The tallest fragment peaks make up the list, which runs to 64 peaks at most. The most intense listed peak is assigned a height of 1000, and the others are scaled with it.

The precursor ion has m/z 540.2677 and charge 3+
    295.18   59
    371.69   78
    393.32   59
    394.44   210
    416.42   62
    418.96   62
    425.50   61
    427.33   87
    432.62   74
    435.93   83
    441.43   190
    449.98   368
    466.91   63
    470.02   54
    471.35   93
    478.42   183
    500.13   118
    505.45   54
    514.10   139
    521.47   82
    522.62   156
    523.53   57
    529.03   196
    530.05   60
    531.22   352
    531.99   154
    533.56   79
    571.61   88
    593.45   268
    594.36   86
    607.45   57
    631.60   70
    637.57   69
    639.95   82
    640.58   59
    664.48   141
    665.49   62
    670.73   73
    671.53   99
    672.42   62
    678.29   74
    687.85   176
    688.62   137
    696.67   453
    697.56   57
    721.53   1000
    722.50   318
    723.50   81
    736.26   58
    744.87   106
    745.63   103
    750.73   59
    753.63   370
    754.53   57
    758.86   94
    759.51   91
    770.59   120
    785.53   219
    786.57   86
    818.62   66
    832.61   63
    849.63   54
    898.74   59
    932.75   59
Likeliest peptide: LNIHEYQGADLMSK, 0.99
Elemental formula: C70H111N19O23S
Monoisotopic mass: 1617.7821 Da
Error: -0.5 ppm
Share of listed intensity explained: 47%
Cleavages seen: 8 of 13
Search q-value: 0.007
Precursor neutral mass: 1617.781 Da
Cleavage: one end was not made by the enzyme
Marked peaks:
593.45	y5
664.48	y6
721.53	y7
849.63	y8
425.50	y8++
639.95	y11++
427.33	y11+++
696.67	y12++
753.63	y13++
607.45	b5
770.59	b6
449.98	b7++
514.10	b9++
478.42	y4 or b4
571.61	y10++ or b10++
594.36	y5 isotope
665.49	y6 isotope
722.50	y7 isotope

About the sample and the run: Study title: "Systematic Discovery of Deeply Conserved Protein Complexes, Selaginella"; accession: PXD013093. Organism(s): Selaginella moellendorffii. Sample details: run type: fraction series; material: green tissue; extract: native protein extract, size exclusion chromatography; fraction: SEC fraction 20. The proteins were cleaved with trypsin. Mass spectrometer used: Orbitrap Fusion Lumos. Fragment masses are of low resolution, good to about 0.5 m/z.